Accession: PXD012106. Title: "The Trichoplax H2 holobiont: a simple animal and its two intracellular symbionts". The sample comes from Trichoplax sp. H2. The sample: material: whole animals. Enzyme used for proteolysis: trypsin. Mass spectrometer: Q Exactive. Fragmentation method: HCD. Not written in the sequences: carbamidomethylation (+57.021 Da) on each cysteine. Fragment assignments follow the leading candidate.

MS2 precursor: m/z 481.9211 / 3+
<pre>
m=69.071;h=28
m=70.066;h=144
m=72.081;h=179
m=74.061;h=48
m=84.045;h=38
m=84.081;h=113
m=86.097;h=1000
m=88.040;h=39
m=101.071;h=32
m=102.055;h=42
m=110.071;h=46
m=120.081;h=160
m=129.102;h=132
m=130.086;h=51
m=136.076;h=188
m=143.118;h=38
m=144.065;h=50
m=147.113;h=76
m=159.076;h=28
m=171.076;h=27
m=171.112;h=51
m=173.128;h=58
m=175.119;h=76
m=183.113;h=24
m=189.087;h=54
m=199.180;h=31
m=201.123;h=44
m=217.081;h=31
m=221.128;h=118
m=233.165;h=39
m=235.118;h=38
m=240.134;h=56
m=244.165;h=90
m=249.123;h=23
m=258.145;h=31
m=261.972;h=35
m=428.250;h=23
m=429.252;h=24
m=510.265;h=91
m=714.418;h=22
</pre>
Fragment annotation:
ion	m/z
Imm-P	70.066
y1 2+	74.061
Imm-E-H2O	84.045
Imm-K-NH3	84.081
Imm-L/I	86.097
Imm-D	88.040
Imm-E	102.055
Imm-H	110.071
y1-H2O	129.102
y1-NH3	130.086
Imm-Y	136.076
a2	143.118
y1	147.113
b2	171.112
internal-SL-CO	173.128
internal-SL-H2O	183.113
internal-DT-CO	189.087
internal-SL	201.123
internal-DT	217.081
internal-PH	235.118
b3-H2O	240.134
b3	258.145
y4	510.265
Candidate peptides: {"LGSLYADTLPHEK": "90%"}
Modifications: none
Molecular formula: C65H102N16O21
Mass error: +0.6 ppm
Share of listed intensity explained: 71%
Bond coverage: 4 of 12
Source protein: Dynactin subunit 1 (TRIADDRAFT_61755, B3SBW0)
Position in protein: 672-684
Observed mass: 1442.741 Da
Residues the ladder does not order: L1-G2, L4-L9, P10-E12